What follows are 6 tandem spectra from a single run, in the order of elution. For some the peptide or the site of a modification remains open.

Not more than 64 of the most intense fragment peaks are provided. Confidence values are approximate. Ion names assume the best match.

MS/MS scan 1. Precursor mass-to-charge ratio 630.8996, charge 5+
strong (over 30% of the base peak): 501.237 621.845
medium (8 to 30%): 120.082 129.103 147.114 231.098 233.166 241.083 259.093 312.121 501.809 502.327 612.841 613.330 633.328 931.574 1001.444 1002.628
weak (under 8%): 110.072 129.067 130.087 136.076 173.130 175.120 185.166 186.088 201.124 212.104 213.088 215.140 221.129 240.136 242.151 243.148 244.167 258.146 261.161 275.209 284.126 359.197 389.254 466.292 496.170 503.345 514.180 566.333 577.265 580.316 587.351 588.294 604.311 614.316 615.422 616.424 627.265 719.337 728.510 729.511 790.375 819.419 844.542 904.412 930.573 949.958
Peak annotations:
147.114,y1
819.419,y14++
949.958,y16++
258.146,b2
359.197,b3
577.265,b4
129.103,y1-H2O
130.087,y1-NH3
240.136,b2-H2O
110.072,imm(H)
120.082,imm(F)
Proposed peptides:
1. KETW(+31.99)QQGNTFTC(+57.02)SVLHEGLHNHHTEK 0.40

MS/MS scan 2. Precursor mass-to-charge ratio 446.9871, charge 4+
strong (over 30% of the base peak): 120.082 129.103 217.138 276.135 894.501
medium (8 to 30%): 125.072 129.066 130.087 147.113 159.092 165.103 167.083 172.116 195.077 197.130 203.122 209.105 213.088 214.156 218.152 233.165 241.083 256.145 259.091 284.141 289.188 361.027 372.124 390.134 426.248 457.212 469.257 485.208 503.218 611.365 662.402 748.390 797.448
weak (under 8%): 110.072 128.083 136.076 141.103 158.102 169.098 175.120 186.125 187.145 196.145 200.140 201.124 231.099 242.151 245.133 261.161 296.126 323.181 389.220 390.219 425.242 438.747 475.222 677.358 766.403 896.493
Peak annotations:
147.113,y1
218.152,y2
289.188,y3
426.248,y4
611.365,y5
797.448,y6
894.501,y7
259.091,b2
390.134,b3
503.218,b4
129.103,y1-H2O
130.087,y1-NH3
200.140,y2-H2O
201.124,y2-NH3
241.083,b2-H2O
372.124,b3-H2O
485.208,b4-H2O
231.099,a2
475.222,a4
209.105,HA internal
214.156,QI-CO internal
217.138,MI-CO internal
233.165,IF-CO internal
242.151,QI internal
245.133,MI internal
256.145,PW-CO internal
261.161,IF internal
276.135,FQ internal
284.141,PW internal
389.220,IFQ internal
469.257,PWK(+57.02) internal
677.358,PWK(+57.02)HA internal
748.390,PWK(+57.02)HAA internal
110.072,imm(H)
120.082,imm(F)
159.092,imm(W)
Proposed peptides:
1. EEMIFQIPWK(+57.02)HAAK 0.75

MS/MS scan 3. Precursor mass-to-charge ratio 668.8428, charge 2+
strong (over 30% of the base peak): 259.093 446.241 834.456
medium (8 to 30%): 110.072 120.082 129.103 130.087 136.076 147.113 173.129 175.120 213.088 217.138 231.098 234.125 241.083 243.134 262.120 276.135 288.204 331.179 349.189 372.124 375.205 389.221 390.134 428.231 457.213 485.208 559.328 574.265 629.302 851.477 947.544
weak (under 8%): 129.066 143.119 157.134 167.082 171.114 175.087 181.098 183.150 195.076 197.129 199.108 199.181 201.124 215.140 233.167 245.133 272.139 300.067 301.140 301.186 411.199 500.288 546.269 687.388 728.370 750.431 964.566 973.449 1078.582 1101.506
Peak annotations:
147.113,y1
349.189,y2
446.241,y3
559.328,y4
687.388,y5
834.456,y6
947.544,y7
1078.582,y8
259.093,b2
390.134,b3
129.103,y1-H2O
130.087,y1-NH3
331.179,y2-H2O
428.231,y3-H2O
241.083,b2-H2O
372.124,b3-H2O
485.208,b4-H2O
231.098,a2
217.138,MI-CO internal
245.133,MI internal
276.135,FQ internal
389.221,IFQ internal
120.082,imm(F)
Proposed peptides:
1. EEMIFQIPW(+15.99)K 0.40

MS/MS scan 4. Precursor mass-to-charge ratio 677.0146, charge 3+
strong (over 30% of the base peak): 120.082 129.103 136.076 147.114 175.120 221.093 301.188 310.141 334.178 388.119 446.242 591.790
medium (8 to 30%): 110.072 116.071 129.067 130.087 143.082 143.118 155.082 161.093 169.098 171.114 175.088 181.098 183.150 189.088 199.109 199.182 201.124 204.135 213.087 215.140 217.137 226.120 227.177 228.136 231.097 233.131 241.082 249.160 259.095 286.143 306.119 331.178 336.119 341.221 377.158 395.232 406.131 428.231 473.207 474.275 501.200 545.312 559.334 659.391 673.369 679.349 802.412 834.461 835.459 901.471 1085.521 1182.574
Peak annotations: none
Proposed peptides: unassigned

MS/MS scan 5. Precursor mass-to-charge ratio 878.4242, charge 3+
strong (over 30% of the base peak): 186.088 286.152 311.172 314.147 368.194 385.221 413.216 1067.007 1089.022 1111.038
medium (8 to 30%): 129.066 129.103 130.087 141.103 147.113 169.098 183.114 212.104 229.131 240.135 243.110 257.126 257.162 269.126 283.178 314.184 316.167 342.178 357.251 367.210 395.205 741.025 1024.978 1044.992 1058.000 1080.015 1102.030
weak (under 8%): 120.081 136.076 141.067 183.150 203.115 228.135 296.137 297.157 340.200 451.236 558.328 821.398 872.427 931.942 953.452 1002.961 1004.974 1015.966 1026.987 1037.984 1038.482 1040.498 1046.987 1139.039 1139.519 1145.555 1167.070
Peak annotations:
147.113,y1
357.251,y3
558.328,y6
821.398,y16++
953.452,y18++
1026.987,y19++
1111.038,y21++
129.066,b2
186.088,b3
257.126,b4
314.147,b5
413.216,b6
129.103,y1-H2O
130.087,y1-NH3
1102.030,y21-H2O++
296.137,b5-H2O
395.205,b6-H2O
229.131,a4
286.152,a5
385.221,a6
872.427,precursor-H2O+++
228.135,AGV internal
243.110,GGAG internal
316.167,PAF internal
120.081,imm(F)
136.076,imm(Y)
Proposed peptides:
1. AGGAGVPAFYTPTGYGTLVQEGGSPIK + a calcium ion in place of two protons (+37.947 Da) (site open) 0.40

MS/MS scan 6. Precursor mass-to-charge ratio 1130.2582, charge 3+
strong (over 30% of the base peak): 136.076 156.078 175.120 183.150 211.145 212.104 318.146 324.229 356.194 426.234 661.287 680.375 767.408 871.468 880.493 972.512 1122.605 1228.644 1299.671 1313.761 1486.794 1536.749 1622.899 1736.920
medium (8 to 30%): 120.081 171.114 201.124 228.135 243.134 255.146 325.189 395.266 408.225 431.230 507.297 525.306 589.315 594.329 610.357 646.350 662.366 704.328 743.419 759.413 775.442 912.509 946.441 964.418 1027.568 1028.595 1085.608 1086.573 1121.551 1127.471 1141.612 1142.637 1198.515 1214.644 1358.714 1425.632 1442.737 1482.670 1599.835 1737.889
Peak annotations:
680.375,y13++
759.413,y15++
1028.595,y20++
1228.644,b22++
1442.737,y27-NH3++
1482.670,b13-H2O
Proposed peptides:
1. EELIAELQDC(+57.02)EGLIVRSATKVTADVINAAEK selected as M+3 0.30
2. IGFIGTGIMGQPMAANLQKAGHQLFLSEHHGK 0.05
3. EELIAELQDC(+57.02)EGLIVRSATKVTADVIN(+0.98)AAEK selected as M+2 0.05

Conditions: Sample from Homo sapiens. Flag immunoprecipitation from Huh7 cells, Flag peptide elution, SDS-PAGE with Coomassie staining, band excision, TCEP reduction, iodoacetamide alkylation, in-gel trypsin digestion; LC-MS/MS on Q Exactive HF-X. Conditions of this sample: strain: Huh7; material: cells; extract: Flag immunoprecipitate, in-gel trypsin digest. The proteins underwent trypsin digestion. Which instrument and fragmentation? Q Exactive HF-X and HCD.